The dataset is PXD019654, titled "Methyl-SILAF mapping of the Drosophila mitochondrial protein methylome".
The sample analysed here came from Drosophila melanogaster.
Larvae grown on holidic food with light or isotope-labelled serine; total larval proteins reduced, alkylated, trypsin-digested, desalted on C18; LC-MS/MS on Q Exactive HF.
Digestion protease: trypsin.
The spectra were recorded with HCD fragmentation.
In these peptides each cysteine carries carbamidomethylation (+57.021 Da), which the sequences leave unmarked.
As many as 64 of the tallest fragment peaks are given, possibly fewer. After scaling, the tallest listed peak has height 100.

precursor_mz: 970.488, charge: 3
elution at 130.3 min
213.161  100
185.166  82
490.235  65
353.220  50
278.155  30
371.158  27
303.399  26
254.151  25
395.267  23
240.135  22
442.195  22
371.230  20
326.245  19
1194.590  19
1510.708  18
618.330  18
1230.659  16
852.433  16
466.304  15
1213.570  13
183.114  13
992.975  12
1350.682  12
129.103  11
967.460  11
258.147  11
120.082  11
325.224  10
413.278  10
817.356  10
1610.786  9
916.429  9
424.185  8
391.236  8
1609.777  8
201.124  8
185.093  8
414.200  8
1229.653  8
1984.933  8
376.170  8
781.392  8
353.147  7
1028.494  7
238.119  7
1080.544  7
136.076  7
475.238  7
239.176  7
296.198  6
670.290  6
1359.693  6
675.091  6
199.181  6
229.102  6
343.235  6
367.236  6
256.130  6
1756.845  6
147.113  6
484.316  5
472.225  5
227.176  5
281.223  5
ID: VIISAPSADAPMFVCGVNLDAYKPDMK
P(correct): 99%
Other candidates: none in contention
Mods: only the fixed ones
Chemical formula: C129H205N31O39S3
Theoretical neutral mass: 2908.4173 Da
Share of listed intensity explained: 71%
Backbone bonds with an ion: 19 of 26
From protein: Glyceraldehyde-3-phosphate dehydrogenase 2 (Gapdh2, P07487)
Protein positions: 116-142
Measured neutral mass: 2908.442 Da
Order not shown by the fragments: V1-I2, P6-D9, P11-M12, G16-V17, P24-D25
What each peak is:
213.161: b2
185.166: a2
490.235: y4
278.155: y2
371.158: internal-PSAD
395.267: b4-H2O
442.195: internal-PSADA
326.245: b3
1194.590: y10
1510.708: y13
618.330: y5
852.433: y7
466.304: b5-H2O
1213.570: y22^2+
183.114: internal-IS-H2O
992.975: y17^2+
1350.682: y12
129.103: y1-H2O
967.460: y8
120.082: imm(F)
413.278: b4
1610.786: y14 isotope
1609.777: y14
201.124: internal-IS
185.093: internal-PS
414.200: internal-NLDA
1984.933: y17
376.170: internal-PMF
781.392: y6
1028.494: y18^2+
238.119: internal-SAP-H2O
1080.544: y9
136.076: imm(Y)
475.238: internal-PMFV
199.181: internal-II-CO
229.102: internal-PM
256.130: internal-SAP
1756.845: y15
147.113: y1
484.316: b5
472.225: y4-H2O
227.176: internal-II